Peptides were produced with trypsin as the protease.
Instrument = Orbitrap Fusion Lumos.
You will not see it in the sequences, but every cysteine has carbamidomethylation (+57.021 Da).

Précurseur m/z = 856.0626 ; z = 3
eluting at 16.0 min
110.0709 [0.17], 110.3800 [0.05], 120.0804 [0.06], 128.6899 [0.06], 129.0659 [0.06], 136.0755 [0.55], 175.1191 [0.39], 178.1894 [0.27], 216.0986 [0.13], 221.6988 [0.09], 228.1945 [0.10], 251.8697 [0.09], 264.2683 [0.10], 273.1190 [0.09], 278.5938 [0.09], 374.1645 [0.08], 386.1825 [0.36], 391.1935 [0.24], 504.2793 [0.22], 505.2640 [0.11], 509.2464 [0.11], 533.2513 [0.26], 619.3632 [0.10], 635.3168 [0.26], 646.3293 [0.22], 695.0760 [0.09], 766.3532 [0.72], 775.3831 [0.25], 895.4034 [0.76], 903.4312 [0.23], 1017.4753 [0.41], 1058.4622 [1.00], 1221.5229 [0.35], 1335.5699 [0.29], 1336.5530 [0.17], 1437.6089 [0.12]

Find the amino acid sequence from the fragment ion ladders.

The uncharged mass of the precursor at m/z 856.0626 (3+) is 2565.166 Da.

y ions, from the C-terminus, starting at water plus a proton (19.018):
y1 175.1191: +156.1013 = R
y3 391.1935: +216.0744 = a gap that may be D + T, or E + S (this step gives no order)
y4 504.2793: +113.0858 = L/I
y5 635.3168: +131.0375 = M
y6 766.3532: +131.0364 = M
y7 895.4034: +129.0502 = E
y8 1058.4622: +163.0588 = Y
y9 1221.5229: +163.0607 = Y
y10 1335.5699: +114.0470 = N
From the final y ion to the full peptide (MH+): 1230.60 = a gap (residues unknown)

With a proton (1.007) as the starting point, the b ladder from the N-terminus reads:
b 386.1825: +385.1752 = a gap (residues unknown)
b 533.2513: +147.0688 = F
b 646.3293: +113.0780 = L/I
b 775.3831: +129.0538 = E
b 903.4312: +128.0481 = Q
b 1017.4753: +114.0441 = N

Across the two ladders, b 1017.4753 to the complement of y 1335.5699: 214.14 = a gap that may be L/I + T (this step gives no order)

These singly charged ions give only part of the sequence: [gap 385.1752]FLEQN[gap 214.14]NYYEMML[gap 216.0744]R. L = Leu or Ile.

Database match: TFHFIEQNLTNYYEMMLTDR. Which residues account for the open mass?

Gap 385.1752 -> TFH (385.175)
Gap 214.14 -> LT (214.132)
Gap 216.0744 -> TD (216.075)
Its calculated mass is 2565.167 Da, and the precursor gives 2565.166.

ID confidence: 99%
Annotation: 110.0709 is imm(H), 120.0804 is imm(F), 136.0755 is imm(Y), 175.1191 is y_1, 216.0986 is int TN, 273.1190 is y_2-NH3, 374.1645 is y_3-NH3, 386.1825 is b_3, 391.1935 is y_3, 504.2793 is y_4, 509.2464 is b_8²⁺, 533.2513 is b_4, 635.3168 is y_5, 646.3293 is b_5, 766.3532 is y_6, 775.3831 is b_6, 895.4034 is y_7, 903.4312 is b_7, 1017.4753 is b_8, 1058.4622 is y_8, 1221.5229 is y_9, 1335.5699 is y_10